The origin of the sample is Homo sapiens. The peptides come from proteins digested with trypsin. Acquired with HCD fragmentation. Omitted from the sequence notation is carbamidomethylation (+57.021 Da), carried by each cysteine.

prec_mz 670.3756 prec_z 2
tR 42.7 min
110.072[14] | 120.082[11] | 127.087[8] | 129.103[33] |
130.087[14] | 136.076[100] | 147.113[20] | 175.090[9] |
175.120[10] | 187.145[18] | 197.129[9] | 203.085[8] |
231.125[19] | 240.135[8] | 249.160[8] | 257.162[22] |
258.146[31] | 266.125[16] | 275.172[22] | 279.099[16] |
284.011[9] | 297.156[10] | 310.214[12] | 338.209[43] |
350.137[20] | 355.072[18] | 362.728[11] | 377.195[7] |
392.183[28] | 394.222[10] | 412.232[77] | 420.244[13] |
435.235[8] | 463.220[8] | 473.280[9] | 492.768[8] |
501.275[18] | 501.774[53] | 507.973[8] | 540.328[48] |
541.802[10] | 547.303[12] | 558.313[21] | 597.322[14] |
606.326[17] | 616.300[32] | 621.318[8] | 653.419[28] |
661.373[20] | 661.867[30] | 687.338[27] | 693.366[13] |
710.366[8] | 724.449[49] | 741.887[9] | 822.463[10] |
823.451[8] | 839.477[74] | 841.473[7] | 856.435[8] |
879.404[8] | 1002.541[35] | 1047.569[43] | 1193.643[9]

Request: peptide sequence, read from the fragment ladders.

Precursor neutral mass is 1338.737 Da (m/z 670.3756, charge state 2+).

y-ion ladder, read starting at the C-terminus, from H2O plus a proton (19.018):
y1 147.113: +128.095 = K
y2 275.172: +128.059 = Q
y3 412.232: +137.060 = H
y4 540.328: +128.096 = K
y6 724.449: +184.121 = a gap consistent with A + L/I
y7 839.477: +115.028 = D
y8 1002.541: +163.064 = Y
From the last y ion to the intact peptide (MH+): 337.20 = an unresolved gap

The b-ion series, read from the N-terminus, with a start of 1.007 (one proton):
b(n) 338.209: +337.202 = an unresolved gap
b(n) 501.275: +163.066 = Y
b(n) 616.300: +115.025 = D
b(n) 687.338: +71.038 = A
b(n) 1193.643: +506.305 = an unresolved gap
From the final b ion to the whole peptide (MH+ minus water): 128.09 = K

Between the cleavages of b 687.338 and y 540.328, by the precursor mass: 113.09 = L/I

These singly charged ions give only part of the sequence: {337.202}YDALKHQK. Mass does not tell L from I, so L stands for either.

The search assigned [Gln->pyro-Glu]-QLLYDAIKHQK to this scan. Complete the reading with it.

The gap of 337.202 is [Gln->pyro-Glu]-QLL, calculated 337.200.
Whole peptide: calculated 1338.730 Da, measured 1338.737.

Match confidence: confident
Peak assignments: 136.076 is immonium Y; 412.232 is y3; 839.477 is y7; 501.774 is y8++; 724.449 is y6; 540.328 is y4; 338.209 is b3; 1047.569 is b9-H2O; 1002.541 is y8; 129.103 is y1-H2O; 616.300 is b5; 258.146 is y2-NH3; 661.867 is p-NH3++; 392.183 is internal LYD; 687.338 is b6; 275.172 is y2; 257.162 is y2-H2O; 558.313 is y9++; 661.373 is p-H2O++; 350.137 is internal YDA; 147.113 is y1; 501.275 is b4; 266.125 is internal HQ; 279.099 is internal YD; 597.322 is b10++; 110.072 is immonium H; 130.087 is y1-NH3; 420.244 is y7++; 310.214 is a3; 362.728 is y6++; 394.222 is y3-H2O; 1193.643 is b10; 197.129 is a2; 473.280 is a4; 492.768 is y8-H2O++; 463.220 is internal LYDA